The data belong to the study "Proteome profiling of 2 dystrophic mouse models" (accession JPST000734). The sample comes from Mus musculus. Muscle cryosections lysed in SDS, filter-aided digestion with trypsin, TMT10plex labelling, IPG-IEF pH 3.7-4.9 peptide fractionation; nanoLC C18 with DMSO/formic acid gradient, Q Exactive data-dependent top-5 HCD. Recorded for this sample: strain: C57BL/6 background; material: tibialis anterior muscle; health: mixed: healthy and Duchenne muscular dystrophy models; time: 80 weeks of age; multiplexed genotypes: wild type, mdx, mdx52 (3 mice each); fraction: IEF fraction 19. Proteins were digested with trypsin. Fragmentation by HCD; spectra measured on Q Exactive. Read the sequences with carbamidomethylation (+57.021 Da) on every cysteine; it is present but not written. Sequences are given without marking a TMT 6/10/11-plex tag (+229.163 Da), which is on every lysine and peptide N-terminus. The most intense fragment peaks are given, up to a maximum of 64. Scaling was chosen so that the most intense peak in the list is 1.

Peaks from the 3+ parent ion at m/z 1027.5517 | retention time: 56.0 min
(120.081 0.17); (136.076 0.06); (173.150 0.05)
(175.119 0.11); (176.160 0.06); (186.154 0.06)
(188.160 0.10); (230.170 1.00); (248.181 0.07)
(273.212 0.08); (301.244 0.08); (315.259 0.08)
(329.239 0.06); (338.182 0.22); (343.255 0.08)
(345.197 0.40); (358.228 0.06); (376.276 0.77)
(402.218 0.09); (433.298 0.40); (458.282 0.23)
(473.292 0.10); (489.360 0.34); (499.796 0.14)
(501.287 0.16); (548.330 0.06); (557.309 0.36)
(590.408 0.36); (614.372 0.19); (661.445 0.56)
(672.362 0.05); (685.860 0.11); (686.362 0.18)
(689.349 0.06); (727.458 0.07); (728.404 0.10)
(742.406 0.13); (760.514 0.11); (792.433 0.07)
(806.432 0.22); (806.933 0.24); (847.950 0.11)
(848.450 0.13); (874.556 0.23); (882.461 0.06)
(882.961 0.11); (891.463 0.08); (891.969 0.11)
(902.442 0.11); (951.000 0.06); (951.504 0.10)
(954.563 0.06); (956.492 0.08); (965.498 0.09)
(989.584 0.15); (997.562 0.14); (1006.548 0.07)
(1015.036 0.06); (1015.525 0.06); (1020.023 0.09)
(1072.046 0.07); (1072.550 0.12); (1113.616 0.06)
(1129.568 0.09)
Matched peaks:
ion	m/z
imm. F	120.081
intact tag	230.170
b1+	345.197
y1+	376.276
b2+	402.218
a3+	473.292
y2+	489.360
b7++	499.796
b3+	501.287
b8++	557.309
y3+	590.408
b4+	614.372
y4+	661.445
b10++	685.860
b10++ iso1	686.362
b5+	727.458
b11++	742.406
y5+	760.514
b12++	806.432
b12++ iso1	806.933
y6+	874.556
y7+	989.584
b8+	1113.616
Best match: DGVLLRDDE[+14.0157]NLQM[+15.9949]SFVDNVATLK (strong, 85%)
Modified residues: methylation on E9 and oxidation on M13
Intensity explained: 61%
Backbone bonds with an ion: 17 of 22
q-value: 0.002
Measured neutral mass: 3079.633 Da
Order not fixed by the main ion series: R6-D7, E9-N10, M13-V16